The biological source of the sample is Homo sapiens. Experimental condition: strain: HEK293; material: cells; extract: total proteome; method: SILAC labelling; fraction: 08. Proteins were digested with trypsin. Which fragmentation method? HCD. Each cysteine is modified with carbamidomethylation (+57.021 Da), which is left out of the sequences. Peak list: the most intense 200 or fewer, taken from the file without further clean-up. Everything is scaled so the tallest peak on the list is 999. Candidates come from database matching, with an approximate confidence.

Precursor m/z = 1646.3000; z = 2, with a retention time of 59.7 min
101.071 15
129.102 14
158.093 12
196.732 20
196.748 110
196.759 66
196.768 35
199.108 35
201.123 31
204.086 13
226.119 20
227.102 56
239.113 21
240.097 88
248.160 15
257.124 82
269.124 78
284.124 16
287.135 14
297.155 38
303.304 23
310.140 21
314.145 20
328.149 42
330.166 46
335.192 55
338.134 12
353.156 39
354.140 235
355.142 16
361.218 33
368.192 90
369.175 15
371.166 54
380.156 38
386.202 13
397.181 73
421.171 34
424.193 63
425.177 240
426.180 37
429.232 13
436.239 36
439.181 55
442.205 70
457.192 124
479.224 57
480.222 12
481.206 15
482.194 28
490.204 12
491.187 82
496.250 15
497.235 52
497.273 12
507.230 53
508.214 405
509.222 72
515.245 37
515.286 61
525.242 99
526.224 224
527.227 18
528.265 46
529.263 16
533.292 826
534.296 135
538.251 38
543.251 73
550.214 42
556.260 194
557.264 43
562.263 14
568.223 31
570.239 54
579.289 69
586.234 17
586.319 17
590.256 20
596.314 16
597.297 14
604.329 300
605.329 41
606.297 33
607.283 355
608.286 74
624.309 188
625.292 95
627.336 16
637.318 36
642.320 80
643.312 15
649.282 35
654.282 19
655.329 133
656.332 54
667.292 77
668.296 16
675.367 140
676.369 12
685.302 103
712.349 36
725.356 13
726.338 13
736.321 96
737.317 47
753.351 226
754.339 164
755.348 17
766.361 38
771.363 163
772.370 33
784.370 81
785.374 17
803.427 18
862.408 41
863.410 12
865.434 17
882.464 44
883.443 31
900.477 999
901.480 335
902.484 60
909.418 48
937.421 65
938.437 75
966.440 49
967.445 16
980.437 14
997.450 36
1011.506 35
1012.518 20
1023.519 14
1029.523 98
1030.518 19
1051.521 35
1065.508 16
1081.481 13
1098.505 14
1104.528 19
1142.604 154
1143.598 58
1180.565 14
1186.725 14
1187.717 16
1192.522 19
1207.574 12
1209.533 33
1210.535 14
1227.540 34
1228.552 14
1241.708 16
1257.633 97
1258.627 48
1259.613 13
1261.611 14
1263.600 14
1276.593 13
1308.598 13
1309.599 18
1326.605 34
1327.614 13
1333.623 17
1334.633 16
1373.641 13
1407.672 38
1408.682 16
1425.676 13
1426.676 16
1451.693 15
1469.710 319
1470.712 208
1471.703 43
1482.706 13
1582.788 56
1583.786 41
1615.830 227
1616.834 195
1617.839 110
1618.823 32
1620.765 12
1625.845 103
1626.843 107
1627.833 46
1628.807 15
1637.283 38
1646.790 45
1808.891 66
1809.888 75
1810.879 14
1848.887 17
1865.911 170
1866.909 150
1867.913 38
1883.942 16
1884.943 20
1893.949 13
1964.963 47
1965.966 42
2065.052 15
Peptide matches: {"QQDATVEPETEVVGPELPDDLEPQAAPTSTK": "fairly confident, 90%"}
Elemental formula: C140H223N35O56; Monoisotopic mass: 3290.5678 Da; Precursor error: +5.4 ppm; Species: Homo sapiens; Residues whose order the peaks leave open: D3-V12, P15-E16, P18-D19, T30-K31
Labelled peaks: 101.071 is a(1); 129.102 is y(1)-H2O; 199.108 is PT internal; 201.123 is TV internal; 226.119 is PQ internal; 227.102 is EP internal; 239.113 is b(2)-H2O; 240.097 is b(2)-NH3; 248.160 is y(2); 257.124 is b(2); 284.124 is GPE internal; 297.155 is PQA internal; 310.140 is PET-H2O internal; 328.149 is PET internal; 330.166 is TVE internal; 335.192 is y(3); 354.140 is b(3)-H2O; 355.142 is b(3)-H2O isotope; 368.192 is PQAA internal; 425.177 is b(4)-H2O; 426.180 is b(4)-H2O isotope; 429.232 is TEVV internal; 436.239 is y(4); 457.192 is EPET internal; 515.286 is y(5)-H2O; 526.224 is b(5)-H2O; 527.227 is b(5)-H2O isotope; 533.292 is y(5); 534.296 is y(5) isotope; 556.260 is PETEV internal; 557.264 is PETEV internal isotope; 570.239 is PDDLE internal; 586.319 is y(6)-H2O; 604.329 is y(6); 605.329 is y(6) isotope; 625.292 is b(6)-H2O; 655.329 is PETEVV internal; 656.332 is PETEVV internal isotope; 667.292 is PELPDD internal; 668.296 is PELPDD internal isotope; 675.367 is y(7); 676.369 is y(7) isotope; 754.339 is b(7)-H2O; 755.348 is b(7)-H2O isotope; 803.427 is y(8); 882.464 is y(9)-H2O; 883.443 is y(9)-NH3; 900.477 is y(9); 901.480 is y(9) isotope; 902.484 is y(9) 2nd isotope; 980.437 is b(9)-H2O; 1011.506 is y(10)-H2O; 1012.518 is y(10)-H2O isotope; 1023.519 is y(20)-H2O++; 1029.523 is y(10); 1030.518 is y(10) isotope; 1081.481 is b(10)-H2O; 1142.604 is y(11); 1143.598 is y(11) isotope; 1257.633 is y(12); 1258.627 is y(12) isotope; 1309.599 is b(12)-H2O; 1426.676 is b(13); 1451.693 is y(14)-H2O; 1469.710 is y(14); 1470.712 is y(14) isotope; 1471.703 is y(14) 2nd isotope; 1582.788 is y(15); 1583.786 is y(15) isotope; 1637.283 is precursor-H2O++; 1808.891 is y(17); 1809.888 is y(17) isotope; 1810.879 is y(17) 2nd isotope; 1848.887 is y(18)-NH3; 1865.911 is y(18); 1866.909 is y(18) isotope; 1867.913 is y(18) 2nd isotope; 1964.963 is y(19); 1965.966 is y(19) isotope